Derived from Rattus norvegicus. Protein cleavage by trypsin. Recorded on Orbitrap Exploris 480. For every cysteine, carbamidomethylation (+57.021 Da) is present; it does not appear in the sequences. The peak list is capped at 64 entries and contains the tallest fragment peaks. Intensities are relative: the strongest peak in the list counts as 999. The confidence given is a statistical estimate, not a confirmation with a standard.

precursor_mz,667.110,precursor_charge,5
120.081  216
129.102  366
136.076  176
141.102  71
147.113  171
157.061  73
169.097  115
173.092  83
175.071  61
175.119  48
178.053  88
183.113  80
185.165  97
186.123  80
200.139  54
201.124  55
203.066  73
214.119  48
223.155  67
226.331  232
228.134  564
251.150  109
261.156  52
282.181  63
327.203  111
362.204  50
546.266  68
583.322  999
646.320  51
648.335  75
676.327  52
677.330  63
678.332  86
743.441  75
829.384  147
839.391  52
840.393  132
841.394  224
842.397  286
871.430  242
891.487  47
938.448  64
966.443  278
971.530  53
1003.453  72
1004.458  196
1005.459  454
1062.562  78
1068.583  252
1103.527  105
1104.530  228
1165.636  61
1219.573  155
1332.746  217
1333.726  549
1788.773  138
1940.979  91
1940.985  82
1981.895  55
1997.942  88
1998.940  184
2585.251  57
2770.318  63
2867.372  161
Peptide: SDFDPGQDTYQHPPKDSSGQRVDVSPTSQR [low, 60%] / none of these [low, 40%]
Measured neutral mass: 3330.514 Da
Interpreted peaks:
120.081  216 <F immonium>
129.102  366 <n/a>
136.076  176 <Y immonium>
141.102  71 <n/a>
147.113  171 <n/a>
157.061  73 <n/a>
169.097  115 <n/a>
173.092  83 <n/a>
175.071  61 <a(2)>
175.119  48 <y(1)>
178.053  88 <n/a>
183.113  80 <n/a>
185.165  97 <n/a>
186.123  80 <n/a>
200.139  54 <n/a>
201.124  55 <n/a>
203.066  73 <b(2)>
214.119  48 <n/a>
223.155  67 <n/a>
226.331  232 <n/a>
228.134  564 <n/a>
251.150  109 <n/a>
261.156  52 <n/a>
282.181  63 <n/a>
327.203  111 <n/a>
362.204  50 <n/a>
546.266  68 <n/a>
583.322  999 <n/a>
646.320  51 <n/a>
648.335  75 <n/a>
676.327  52 <n/a>
677.330  63 <n/a>
678.332  86 <n/a>
743.441  75 <n/a>
829.384  147 <n/a>
839.391  52 <n/a>
840.393  132 <n/a>
841.394  224 <n/a>
842.397  286 <n/a>
871.430  242 <y(8)-H2O>
891.487  47 <n/a>
938.448  64 <n/a>
966.443  278 <n/a>
971.530  53 <n/a>
1003.453  72 <n/a>
1004.458  196 <n/a>
1005.459  454 <n/a>
1062.562  78 <n/a>
1068.583  252 <n/a>
1103.527  105 <n/a>
1104.530  228 <n/a>
1165.636  61 <n/a>
1219.573  155 <n/a>
1332.746  217 <n/a>
1333.726  549 <n/a>
1788.773  138 <n/a>
1940.979  91 <y(18)>
1940.985  82 <n/a>
1981.895  55 <n/a>
1997.942  88 <n/a>
1998.940  184 <n/a>
2585.251  57 <y(23)>
2770.318  63 <y(25)>
2867.372  161 <y(26)>